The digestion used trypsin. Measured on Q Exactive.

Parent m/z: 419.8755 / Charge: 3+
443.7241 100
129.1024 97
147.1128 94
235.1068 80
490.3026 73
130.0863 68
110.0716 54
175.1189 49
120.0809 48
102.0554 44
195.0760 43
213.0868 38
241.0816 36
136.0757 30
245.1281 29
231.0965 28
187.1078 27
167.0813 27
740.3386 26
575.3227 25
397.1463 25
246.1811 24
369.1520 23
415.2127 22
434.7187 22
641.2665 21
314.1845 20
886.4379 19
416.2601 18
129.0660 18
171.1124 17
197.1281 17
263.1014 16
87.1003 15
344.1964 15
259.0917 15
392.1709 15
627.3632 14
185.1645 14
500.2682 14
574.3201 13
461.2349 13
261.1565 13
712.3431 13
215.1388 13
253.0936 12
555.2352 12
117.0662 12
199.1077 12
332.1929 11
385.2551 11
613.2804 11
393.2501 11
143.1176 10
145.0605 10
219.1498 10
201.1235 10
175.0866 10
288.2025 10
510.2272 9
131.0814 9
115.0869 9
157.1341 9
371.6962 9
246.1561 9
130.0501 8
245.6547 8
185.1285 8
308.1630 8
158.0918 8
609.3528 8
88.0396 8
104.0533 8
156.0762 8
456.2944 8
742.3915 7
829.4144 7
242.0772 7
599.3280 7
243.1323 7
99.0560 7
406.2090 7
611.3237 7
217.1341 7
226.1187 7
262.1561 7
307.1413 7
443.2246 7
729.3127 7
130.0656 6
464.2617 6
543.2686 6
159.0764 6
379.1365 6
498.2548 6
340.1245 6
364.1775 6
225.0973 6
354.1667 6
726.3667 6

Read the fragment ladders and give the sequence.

The precursor at m/z 419.8755 with charge 3+ has a neutral mass of 1256.605 Da.

y series, C-terminal residue first, counted from water plus a proton (19.018):
y1 147.1128: +128.0950 = K
y2 246.1811: +99.0683 = V
y3 393.2501: +147.0690 = F
y4 490.3026: +97.0525 = P
y5 627.3632: +137.0606 = H
y6 742.3915: +115.0283 = D
y7 829.4144: +87.0229 = S
y8 886.4379: +57.0235 = G
Going from the last y ion to the whole peptide (MH+): 371.17 = an open gap

Reading, N- to C-terminus: {371.17}GSDHPFVK (unresolved stretches are given as masses).

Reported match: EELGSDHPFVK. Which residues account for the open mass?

371.17: EEL, 371.169 by calculation
The whole peptide comes to 1256.604 Da, against 1256.605 measured.

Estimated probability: 99%
Peak identities: y1 147.1128; y2 246.1811; y3 393.2501; y3²⁺ 197.1281; y4 490.3026; y4²⁺ 245.6547; y5 627.3632; y5²⁺ 314.1845; y6 742.3915; y6²⁺ 371.6962; y7 829.4144; y7²⁺ 415.2127; y8 886.4379; y8²⁺ 443.7241; y9²⁺ 500.2682; b2 259.0917; y1-H2O 129.1024; y1-NH3 130.0863; y7-H2O²⁺ 406.2090; y8-H2O²⁺ 434.7187; b2-H2O 241.0816; b3-H2O 354.1667; a1 102.0554; a2 231.0965; int. GS-CO 117.0662; int. LG-CO 143.1176; int. GS 145.0605; int. LG 171.1124; int. EL-CO 215.1388; int. PF-CO 217.1341; int. DH-CO 225.0973; int. EL 243.1323; int. PF 245.1281; int. DH 253.0936; int. SDH 340.1245; int. PFV 344.1964; int. GSDH 397.1463; immonium D 88.0396; immonium H 110.0716; immonium F 120.0809